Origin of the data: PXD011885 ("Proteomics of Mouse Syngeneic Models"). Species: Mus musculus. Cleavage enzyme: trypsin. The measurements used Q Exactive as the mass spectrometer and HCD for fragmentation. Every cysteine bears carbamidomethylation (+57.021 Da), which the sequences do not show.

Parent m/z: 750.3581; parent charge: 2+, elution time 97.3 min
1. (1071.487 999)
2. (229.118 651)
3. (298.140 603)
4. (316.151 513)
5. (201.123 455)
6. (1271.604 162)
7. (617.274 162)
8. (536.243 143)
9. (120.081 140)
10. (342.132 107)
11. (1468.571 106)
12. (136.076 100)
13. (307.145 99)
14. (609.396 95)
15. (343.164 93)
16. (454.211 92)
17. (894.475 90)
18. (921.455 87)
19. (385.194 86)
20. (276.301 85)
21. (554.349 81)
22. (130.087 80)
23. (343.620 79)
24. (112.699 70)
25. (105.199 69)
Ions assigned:
ion	m/z
y2 +CK	307.145
y3 +F	454.211
y4 +Y	617.274
y8	1071.487
y8^2+	536.243
y10 +SL	1271.604
b2 +VE	229.118
b3 +S	316.151
y1-NH3	130.087
b3-H2O	298.140
a2	201.123
PDE internal	342.132
imm(F)	120.081
imm(Y)	136.076
Potential peptides:
* VESLPDELYFCK - confident
PTMs: only the fixed ones; Calculated monoisotopic mass: 1498.7014 Da; Precursor error: +0.2 ppm; Bond coverage: 6 of 11; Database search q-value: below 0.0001; Protein: Volume-regulated anion channel subunit LRRC8C (Lrrc8c, Q8R502); Organism: Mus musculus